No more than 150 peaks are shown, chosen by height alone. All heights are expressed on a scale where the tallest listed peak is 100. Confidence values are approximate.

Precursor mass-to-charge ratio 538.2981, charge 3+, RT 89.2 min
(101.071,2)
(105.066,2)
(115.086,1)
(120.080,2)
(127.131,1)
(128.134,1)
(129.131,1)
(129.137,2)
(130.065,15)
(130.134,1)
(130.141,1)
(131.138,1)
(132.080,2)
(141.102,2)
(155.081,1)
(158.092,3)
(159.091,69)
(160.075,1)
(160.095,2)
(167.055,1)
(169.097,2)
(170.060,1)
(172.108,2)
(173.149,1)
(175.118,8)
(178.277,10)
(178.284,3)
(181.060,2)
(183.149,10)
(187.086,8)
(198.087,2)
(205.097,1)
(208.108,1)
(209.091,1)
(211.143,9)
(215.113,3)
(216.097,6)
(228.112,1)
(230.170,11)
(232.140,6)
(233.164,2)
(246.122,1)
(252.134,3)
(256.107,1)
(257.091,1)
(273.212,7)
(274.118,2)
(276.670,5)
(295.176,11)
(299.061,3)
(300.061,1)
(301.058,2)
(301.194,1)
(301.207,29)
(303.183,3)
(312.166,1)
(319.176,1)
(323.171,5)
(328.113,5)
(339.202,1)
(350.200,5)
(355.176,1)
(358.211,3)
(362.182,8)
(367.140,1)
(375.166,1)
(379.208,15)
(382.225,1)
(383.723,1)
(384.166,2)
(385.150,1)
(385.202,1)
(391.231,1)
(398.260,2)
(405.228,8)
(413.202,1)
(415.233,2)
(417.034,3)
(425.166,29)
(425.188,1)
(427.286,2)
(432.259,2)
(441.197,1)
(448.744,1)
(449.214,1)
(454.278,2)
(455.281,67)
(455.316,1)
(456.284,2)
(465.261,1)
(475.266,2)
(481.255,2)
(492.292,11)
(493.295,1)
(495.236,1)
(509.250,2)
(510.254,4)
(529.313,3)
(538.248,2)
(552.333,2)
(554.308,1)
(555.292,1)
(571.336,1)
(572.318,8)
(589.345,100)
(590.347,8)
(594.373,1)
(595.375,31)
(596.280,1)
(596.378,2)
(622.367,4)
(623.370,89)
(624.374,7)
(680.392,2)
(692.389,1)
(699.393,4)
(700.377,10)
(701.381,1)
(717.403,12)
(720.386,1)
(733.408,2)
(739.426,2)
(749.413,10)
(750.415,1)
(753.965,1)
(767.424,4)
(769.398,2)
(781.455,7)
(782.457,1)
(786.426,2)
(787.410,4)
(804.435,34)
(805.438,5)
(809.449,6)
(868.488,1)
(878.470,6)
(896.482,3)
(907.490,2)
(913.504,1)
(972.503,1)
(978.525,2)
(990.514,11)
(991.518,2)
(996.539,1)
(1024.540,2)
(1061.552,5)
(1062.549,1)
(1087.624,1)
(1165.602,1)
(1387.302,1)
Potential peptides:
1) (tmt)-APGPAWSQPLFGR: very strong, 99%
Modifications: a TMT 6/10/11-plex tag on the N-terminus
Molecular formula: C73[13C]4H114N19[15N]O18
Cleavages seen: 12 of 12
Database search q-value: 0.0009
Residues the ladder does not order: none
Assigned peaks: Imm-Q at 101.071; Imm-F at 120.080; reporter ion at 127.131; reporter ion at 128.134; reporter ion at 129.131; reporter ion at 129.137; reporter ion at 130.134; reporter ion at 130.141; reporter ion at 131.138; int PA-CO at 141.102; int PG at 155.081; y1-NH3 at 158.092; Imm-W at 159.091; Imm-W 13C at 160.095; int PA at 169.097; y1 at 175.118; int PL-CO at 183.149; int SQ-H2O at 198.087; int FG at 205.097; int PL at 211.143; y2-NH3 at 215.113; int SQ at 216.097; tag ion at 230.170; y2 at 232.140; int WS-CO at 246.122; int PGP at 252.134; int WS-H2O at 256.107; a1 at 273.212; int WS at 274.118; y5++ at 295.176; b1 at 301.207; int PGPA at 323.171; int QPL at 339.202; int PAW at 355.176; int PLF at 358.211; y3-NH3 at 362.182; y3 at 379.208; b2 at 398.260; int PLFG at 415.233; a3 at 427.286; b3 at 455.281; b3 13C at 456.284; y4-NH3 at 475.266; y4 at 492.292; y4 13C at 493.295; int PGPAW at 509.250; b4 at 552.333; y5-NH3 at 572.318; y5 at 589.345; y5 13C at 590.347; a5 at 595.375; int PGPAWS at 596.280; a5 13C at 596.378; b5 at 623.370; b5 13C at 624.374; y6-NH3 at 700.377; y6-NH3 13C at 701.381; y6 at 717.403; a6 at 781.455; a6 13C at 782.457; y7-H2O at 786.426; y7-NH3 at 787.410; y7 at 804.435; y7 13C at 805.438; b6 at 809.449; a7 at 868.488; b7-H2O at 878.470; b7 at 896.482; y8-H2O at 972.503; y8 at 990.514; y8 13C at 991.518; a8 at 996.539; b8 at 1024.540; y9 at 1061.552; y9 13C at 1062.549

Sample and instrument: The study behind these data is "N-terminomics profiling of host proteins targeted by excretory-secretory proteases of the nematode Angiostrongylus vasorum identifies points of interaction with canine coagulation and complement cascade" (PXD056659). The study covers Canis lupus familiaris and Angiostrongylus vasorum. Sample conditions: material: plasma (citrate); health: healthy; tmt channels: Angiostrongylus vasorum ESP-treated and PBS control, 5 dogs each; extract: post-polymer N-terminal peptides (TAILS). Digestion was done with trypsin. Fragmentation: HCD; instrument: Orbitrap Fusion Lumos.